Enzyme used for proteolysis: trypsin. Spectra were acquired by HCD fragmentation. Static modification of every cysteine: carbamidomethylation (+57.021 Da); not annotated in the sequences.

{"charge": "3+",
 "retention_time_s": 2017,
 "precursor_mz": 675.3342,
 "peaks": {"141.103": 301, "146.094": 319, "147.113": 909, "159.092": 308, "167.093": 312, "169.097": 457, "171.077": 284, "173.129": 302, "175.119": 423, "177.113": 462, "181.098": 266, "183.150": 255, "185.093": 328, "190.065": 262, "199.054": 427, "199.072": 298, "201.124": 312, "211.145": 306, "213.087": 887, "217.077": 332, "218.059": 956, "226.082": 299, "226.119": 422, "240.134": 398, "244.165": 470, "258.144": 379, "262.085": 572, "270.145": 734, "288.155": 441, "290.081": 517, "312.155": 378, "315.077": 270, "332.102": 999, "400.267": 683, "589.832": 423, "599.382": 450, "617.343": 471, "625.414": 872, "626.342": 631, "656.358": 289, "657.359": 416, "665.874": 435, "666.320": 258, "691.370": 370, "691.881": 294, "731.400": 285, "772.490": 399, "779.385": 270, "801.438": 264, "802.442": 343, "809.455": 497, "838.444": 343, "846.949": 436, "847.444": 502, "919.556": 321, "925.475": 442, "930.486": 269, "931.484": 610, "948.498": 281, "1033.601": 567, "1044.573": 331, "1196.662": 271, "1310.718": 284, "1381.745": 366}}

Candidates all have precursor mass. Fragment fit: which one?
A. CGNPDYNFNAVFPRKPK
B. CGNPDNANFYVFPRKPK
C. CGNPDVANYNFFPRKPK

Answer C: CGNPDVANYNFFPRKPK.

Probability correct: 99%
Matched peaks:
332.102	b3
218.059	b2
147.113	y1
625.414	y5
1033.601	y8
847.444	y14++ 13C
244.165	y2
846.949	y14++
772.490	y6
312.155	internal-PDV
691.370	y11++
1381.745	y11
838.444	y14-NH3++
919.556	y7
1310.718	y10
1196.662	y9
315.077	b3-NH3
190.065	a2